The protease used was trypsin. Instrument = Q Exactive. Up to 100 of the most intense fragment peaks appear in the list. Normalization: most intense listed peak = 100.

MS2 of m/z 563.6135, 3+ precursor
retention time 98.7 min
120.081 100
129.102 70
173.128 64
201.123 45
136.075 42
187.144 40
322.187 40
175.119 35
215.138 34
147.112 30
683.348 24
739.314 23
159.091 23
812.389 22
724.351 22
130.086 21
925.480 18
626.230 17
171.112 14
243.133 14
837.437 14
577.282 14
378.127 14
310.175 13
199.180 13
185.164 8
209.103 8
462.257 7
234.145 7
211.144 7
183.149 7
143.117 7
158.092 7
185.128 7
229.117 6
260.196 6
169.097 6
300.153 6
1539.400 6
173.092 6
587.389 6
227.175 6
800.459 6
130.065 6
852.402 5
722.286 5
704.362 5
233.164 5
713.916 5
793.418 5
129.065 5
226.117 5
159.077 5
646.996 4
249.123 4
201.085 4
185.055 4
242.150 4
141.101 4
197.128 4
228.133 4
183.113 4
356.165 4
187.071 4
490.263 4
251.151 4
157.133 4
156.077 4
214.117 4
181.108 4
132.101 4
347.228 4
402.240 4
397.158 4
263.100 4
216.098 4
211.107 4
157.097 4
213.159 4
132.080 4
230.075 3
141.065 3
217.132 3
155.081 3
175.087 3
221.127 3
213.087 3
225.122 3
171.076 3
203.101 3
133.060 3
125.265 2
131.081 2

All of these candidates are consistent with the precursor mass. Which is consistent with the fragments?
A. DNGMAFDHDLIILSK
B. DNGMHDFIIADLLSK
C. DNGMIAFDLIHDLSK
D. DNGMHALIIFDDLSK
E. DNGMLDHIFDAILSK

Answer: D (DNGMHALIIFDDLSK). Count of matched b and y ions: 4 for A, 4 for B, 5 for C, 11 for D and 4 for E.

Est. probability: 99%
Identified fragments:
120.081 → imm(F)
129.102 → y1-H2O
130.086 → y1-NH3
147.112 → y1
230.075 → b2
234.145 → y2
322.187 → int HAL
347.228 → y3
378.127 → int FDD
462.257 → y4
577.282 → y5
626.230 → b6
722.286 → b7-NH3
724.351 → y6
739.314 → b7
837.437 → y7
852.402 → b8